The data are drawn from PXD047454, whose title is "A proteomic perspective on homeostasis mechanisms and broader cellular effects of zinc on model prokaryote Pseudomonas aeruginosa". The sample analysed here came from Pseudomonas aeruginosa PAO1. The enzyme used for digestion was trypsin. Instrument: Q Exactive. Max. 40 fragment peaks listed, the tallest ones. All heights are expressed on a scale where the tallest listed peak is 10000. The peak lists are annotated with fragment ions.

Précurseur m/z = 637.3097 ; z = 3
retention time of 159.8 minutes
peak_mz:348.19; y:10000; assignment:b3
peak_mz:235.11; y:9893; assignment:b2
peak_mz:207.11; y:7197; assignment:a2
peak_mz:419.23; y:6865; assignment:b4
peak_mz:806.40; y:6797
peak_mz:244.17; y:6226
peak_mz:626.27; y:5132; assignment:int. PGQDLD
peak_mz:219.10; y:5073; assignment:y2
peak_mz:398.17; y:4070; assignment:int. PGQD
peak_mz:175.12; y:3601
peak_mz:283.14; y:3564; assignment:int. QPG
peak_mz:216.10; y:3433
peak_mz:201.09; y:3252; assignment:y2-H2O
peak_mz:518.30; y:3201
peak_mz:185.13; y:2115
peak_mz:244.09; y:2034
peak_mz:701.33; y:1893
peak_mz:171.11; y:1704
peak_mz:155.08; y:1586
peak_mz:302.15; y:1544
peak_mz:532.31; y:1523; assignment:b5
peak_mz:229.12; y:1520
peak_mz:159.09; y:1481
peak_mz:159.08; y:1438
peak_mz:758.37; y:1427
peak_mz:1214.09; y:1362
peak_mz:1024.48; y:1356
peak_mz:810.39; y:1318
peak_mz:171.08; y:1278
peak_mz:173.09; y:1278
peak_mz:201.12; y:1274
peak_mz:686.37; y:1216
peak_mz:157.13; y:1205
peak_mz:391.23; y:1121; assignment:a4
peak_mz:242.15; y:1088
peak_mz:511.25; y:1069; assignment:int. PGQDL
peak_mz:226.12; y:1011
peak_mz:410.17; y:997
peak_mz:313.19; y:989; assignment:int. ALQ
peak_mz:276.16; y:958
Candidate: AYIALQPGQDLDFATSAE
Assignment confidence: 90%
Alternatives: n/a
Formula: C85H128N20O30 | Theoretical neutral mass: 1908.9105 Da | Matched intensity: 52% | Bond coverage: 5 of 17 | Residues the ladder does not order: A1-Y2, Q6-S16, A17-E18